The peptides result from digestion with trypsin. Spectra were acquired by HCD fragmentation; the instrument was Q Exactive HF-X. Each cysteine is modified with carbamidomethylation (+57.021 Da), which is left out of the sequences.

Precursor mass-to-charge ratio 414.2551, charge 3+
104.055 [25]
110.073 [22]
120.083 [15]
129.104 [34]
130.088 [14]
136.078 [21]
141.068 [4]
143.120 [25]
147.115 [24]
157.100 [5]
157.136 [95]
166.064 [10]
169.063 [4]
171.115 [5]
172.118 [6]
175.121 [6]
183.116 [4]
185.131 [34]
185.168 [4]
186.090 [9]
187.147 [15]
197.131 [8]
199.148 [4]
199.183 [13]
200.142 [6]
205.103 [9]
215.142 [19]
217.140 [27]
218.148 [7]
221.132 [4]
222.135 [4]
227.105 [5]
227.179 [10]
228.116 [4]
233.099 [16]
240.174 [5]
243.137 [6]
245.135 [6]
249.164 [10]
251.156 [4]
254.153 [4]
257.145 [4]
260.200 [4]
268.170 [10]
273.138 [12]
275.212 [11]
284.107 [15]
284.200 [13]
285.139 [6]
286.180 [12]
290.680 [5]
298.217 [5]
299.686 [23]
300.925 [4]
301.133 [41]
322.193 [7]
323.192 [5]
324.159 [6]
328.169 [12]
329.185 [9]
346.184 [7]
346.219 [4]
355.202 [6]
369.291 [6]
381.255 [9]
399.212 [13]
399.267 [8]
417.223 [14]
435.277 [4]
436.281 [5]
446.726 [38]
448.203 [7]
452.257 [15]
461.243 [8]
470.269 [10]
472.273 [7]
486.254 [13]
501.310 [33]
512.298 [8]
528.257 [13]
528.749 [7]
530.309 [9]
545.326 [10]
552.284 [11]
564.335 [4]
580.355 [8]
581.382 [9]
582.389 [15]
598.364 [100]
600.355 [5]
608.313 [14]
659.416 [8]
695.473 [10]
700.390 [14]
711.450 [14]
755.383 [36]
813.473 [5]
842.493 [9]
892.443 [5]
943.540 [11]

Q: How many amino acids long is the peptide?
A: Residue count: 11.

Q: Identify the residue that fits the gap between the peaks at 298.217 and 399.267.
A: Difference 101.050, in line with threonine (T) (residue mass 101.048).

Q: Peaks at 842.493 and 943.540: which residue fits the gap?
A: Gap of 101.047 observed, consistent with residue mass 101.048 for threonine (T).

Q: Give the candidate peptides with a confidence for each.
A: IALTMLPPEKK
Confidence: confident, 99%

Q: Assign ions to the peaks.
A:
104.055  imm(M)
129.104  y1-H2O
130.088  y1-NH3
147.115  y1
157.136  a2
185.131  b2
251.156  y4²⁺
268.170  internal ALT-H2O
275.212  y2
286.180  internal ALT
290.680  y5-H2O²⁺
298.217  b3
299.686  y5²⁺
324.159  internal PPE
346.184  internal LTM
355.202  internal PEK
381.255  b4-H2O
399.267  b4
417.223  internal ALTM
452.257  internal PPEK
472.273  y8²⁺
501.310  y4
512.298  b5-H2O
530.309  b5
564.335  y10²⁺
580.355  y5-H2O
598.364  y5
711.450  y6
842.493  y7
943.540  y8
Likely also present: AIYHFFDQAK/3 at m/z 413.88, with y4 461.243, y5 608.313, y6 755.383, y7 892.443